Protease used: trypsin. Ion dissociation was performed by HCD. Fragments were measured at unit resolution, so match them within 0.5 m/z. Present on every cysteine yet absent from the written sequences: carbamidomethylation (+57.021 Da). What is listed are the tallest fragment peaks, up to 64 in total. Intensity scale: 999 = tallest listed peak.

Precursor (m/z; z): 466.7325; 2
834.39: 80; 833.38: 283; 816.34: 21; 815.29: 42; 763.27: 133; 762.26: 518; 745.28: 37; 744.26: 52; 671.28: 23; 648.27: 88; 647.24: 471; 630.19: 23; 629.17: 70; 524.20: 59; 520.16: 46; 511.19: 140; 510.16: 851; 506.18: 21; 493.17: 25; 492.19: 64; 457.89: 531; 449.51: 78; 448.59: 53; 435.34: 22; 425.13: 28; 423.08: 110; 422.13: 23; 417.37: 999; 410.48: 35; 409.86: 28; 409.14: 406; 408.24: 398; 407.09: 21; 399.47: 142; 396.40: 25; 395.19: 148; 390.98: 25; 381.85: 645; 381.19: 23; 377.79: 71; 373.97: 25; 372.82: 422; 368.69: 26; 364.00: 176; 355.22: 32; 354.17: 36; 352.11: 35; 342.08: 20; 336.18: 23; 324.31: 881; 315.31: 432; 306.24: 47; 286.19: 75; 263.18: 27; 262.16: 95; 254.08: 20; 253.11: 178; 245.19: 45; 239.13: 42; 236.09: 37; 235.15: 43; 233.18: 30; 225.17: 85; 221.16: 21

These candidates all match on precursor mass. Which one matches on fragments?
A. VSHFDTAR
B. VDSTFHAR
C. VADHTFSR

The answer is C, VADHTFSR.

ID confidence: confident, 99%
Peak identities: 417.37 y7++, 324.31 y5++, 510.16 y4, 381.85 y6++, 457.89 p-H2O++, 762.26 y6, 647.24 y5, 409.14 y3, 833.38 y7, 511.19 y4 M+1, 763.27 y6 M+1, 423.08 b4, 262.16 y2, 648.27 y5 M+1, 834.39 y7 M+1, 286.19 b3, 629.17 y5-H2O, 492.19 y4-H2O, 524.20 b5, 744.26 y6-H2O, 815.29 y7-H2O, 671.28 b6, 506.18 b5-H2O